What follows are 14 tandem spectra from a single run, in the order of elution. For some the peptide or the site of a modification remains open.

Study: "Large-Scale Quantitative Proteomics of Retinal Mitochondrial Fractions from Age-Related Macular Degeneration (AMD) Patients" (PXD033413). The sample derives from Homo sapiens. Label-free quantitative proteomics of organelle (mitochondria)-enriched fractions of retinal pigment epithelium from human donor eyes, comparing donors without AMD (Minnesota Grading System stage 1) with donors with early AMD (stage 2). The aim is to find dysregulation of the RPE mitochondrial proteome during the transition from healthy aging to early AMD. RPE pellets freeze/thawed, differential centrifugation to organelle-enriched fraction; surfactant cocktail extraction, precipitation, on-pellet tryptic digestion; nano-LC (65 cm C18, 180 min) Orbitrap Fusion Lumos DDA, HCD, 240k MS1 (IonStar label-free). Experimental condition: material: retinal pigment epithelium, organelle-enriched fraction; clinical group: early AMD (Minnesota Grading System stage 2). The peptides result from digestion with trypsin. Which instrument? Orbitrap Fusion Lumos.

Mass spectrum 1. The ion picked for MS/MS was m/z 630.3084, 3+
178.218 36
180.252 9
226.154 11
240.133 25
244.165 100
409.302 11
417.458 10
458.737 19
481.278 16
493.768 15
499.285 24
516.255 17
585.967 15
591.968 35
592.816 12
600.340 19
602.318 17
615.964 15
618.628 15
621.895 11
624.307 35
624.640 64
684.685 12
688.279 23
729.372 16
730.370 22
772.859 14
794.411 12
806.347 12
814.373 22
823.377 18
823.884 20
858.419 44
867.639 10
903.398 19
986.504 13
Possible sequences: not identified

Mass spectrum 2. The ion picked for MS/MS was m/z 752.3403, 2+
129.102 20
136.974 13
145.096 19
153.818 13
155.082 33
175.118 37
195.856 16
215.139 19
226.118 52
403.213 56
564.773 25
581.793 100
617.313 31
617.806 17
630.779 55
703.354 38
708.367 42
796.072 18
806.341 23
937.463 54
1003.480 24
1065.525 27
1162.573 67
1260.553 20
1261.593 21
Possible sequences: unidentified

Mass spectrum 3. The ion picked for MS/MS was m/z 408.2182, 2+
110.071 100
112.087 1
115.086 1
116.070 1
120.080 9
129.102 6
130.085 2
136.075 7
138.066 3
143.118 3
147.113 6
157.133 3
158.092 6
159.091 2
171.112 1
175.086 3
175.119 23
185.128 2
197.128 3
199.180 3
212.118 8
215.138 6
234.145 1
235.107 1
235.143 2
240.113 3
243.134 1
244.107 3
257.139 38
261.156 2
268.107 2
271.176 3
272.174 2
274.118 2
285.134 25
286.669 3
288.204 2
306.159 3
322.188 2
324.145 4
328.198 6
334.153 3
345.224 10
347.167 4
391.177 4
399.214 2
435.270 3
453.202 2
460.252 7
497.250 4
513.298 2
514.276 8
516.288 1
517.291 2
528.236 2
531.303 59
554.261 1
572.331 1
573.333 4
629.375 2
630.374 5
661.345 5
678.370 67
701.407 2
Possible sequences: unknown

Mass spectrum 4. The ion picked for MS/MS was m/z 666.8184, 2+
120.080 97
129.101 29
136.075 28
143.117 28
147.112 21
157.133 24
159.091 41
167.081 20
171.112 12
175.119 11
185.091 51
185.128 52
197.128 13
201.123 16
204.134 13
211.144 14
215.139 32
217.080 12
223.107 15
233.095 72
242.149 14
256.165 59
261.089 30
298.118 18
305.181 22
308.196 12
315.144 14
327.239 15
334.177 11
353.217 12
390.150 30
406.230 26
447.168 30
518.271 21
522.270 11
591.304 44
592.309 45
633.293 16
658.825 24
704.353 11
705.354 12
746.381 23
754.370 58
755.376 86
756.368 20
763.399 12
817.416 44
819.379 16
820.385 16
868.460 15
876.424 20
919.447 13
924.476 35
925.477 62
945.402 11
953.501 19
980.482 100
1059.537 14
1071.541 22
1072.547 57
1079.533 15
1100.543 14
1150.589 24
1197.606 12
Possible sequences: none found
Part of the spectrum fits: EMFGLYGQTTGK, charge 2, m/z 666.32; its peaks: y1 147.112, y2 204.134, b2 261.089, y3 305.181, y4 406.230, y7 754.370, y9 924.476, y10 1071.541

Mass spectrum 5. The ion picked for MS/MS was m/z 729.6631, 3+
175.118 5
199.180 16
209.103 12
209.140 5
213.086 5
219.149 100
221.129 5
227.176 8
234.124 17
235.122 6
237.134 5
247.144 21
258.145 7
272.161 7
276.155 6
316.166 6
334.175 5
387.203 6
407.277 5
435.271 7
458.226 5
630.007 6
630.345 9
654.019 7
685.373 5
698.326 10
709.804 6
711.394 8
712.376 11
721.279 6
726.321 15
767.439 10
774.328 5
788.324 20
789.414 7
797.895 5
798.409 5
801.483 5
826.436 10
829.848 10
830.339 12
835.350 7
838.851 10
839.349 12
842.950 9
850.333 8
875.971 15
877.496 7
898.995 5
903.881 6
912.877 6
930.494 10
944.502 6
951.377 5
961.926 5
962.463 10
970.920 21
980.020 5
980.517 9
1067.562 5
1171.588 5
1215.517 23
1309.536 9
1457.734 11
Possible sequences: unassigned

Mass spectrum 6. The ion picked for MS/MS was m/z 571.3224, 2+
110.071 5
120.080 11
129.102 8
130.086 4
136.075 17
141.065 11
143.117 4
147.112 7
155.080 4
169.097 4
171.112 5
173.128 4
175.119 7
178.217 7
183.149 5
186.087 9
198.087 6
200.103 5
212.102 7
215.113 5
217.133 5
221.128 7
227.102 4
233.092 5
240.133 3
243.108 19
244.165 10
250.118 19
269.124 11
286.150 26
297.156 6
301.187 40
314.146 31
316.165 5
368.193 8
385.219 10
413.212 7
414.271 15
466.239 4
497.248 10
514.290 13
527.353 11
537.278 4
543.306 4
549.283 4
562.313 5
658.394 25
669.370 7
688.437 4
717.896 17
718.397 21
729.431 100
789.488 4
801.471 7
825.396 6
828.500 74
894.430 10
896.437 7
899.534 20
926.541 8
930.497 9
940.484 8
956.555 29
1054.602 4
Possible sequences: none found

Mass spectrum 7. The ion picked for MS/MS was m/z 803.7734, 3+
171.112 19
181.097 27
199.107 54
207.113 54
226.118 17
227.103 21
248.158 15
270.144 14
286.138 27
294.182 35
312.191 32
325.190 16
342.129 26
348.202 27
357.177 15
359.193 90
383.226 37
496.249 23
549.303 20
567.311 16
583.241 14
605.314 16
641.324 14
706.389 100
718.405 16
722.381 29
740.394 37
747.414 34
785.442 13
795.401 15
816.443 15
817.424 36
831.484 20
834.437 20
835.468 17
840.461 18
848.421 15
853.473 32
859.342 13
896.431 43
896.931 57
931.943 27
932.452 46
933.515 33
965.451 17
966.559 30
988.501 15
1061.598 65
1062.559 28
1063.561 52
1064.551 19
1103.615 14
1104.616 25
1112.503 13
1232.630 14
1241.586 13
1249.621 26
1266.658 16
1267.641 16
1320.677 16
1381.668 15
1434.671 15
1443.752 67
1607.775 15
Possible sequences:
- KESAPQVLLPEEEKIIVEETK: 0.90
PTMs: none
Chemical formula: C107H181N25O37
Calculated monoisotopic mass: 2408.3050 Da
Explained intensity: 23%
Fragment annotation:
* 248.158 = y2
* 605.314 = y5
* 718.405 = y6
* 831.484 = y7
* 1443.752 = y12
* 722.381 = y12 2+
* 835.468 = y14 2+
* 641.324 = b6
* 740.394 = b7
* 853.473 = b8
* 966.559 = b9
* 359.193 = y3-H2O
* 496.249 = b5-NH3
Probably co-isolated: YAPTIAPSPEDGFEVQPLHPDK, charge 3, m/z 803.39; its peaks: y6 706.389, y8 933.515, y9 1062.559, y12 1381.668, y14 1607.775

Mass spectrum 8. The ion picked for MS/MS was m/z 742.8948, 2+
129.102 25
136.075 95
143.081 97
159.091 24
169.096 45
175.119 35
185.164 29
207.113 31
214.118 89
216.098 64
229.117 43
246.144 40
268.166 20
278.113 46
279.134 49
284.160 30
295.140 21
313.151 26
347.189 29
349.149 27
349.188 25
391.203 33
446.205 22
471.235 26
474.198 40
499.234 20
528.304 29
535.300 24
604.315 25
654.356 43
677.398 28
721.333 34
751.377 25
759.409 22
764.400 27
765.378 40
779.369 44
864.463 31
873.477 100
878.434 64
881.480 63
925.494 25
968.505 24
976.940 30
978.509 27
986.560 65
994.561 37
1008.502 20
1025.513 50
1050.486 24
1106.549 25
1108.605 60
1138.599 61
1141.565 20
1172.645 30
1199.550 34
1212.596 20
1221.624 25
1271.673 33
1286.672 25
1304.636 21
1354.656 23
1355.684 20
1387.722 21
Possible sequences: no peptide assigned

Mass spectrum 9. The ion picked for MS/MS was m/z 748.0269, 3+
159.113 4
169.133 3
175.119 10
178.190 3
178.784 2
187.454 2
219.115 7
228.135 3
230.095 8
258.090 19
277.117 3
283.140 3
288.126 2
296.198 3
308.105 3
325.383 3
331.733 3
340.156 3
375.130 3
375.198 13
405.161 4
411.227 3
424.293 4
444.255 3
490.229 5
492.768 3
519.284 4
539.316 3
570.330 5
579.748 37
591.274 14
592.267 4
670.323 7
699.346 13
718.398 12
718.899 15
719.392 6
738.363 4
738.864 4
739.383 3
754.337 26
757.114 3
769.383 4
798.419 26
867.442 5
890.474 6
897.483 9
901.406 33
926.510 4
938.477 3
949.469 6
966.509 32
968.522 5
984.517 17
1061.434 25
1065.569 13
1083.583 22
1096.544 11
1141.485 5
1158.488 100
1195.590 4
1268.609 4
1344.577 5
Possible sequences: no reliable match

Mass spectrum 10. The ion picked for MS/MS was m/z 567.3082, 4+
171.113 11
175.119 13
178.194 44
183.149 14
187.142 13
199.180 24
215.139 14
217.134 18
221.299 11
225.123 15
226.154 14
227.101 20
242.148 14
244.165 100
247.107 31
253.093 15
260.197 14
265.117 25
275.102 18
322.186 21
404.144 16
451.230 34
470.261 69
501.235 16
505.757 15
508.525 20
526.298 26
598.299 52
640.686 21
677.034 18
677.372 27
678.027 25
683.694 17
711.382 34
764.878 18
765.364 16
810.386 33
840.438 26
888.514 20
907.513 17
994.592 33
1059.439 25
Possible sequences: none found

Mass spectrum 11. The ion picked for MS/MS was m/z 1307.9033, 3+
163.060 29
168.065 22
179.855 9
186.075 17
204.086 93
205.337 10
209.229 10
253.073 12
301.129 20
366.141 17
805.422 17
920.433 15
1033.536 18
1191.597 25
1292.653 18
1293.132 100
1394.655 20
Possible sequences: not identified

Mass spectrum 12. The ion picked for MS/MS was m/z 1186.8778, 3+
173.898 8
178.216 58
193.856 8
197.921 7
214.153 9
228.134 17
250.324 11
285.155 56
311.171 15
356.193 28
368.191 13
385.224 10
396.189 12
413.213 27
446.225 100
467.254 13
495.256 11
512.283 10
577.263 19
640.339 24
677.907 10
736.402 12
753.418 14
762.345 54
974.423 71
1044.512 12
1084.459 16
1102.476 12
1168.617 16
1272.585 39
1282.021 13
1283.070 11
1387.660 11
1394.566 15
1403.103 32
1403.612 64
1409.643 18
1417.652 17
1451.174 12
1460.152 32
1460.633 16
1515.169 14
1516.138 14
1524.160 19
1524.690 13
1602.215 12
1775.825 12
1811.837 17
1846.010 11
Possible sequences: no reliable match

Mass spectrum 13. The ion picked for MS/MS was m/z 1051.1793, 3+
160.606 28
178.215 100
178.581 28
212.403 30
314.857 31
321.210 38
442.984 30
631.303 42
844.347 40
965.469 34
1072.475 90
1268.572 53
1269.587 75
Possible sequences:
- DRAEWADIDPVPQNDGPNPVVQIIYSDK: 0.60
- something else: 0.40
Fragment annotation:
* 844.347 = b7
* 1072.475 = b9
* 1268.572 = b11

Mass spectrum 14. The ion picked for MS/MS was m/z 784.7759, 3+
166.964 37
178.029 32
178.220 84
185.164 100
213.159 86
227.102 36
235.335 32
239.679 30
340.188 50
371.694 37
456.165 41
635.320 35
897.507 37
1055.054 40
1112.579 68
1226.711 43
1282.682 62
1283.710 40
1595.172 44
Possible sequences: unidentified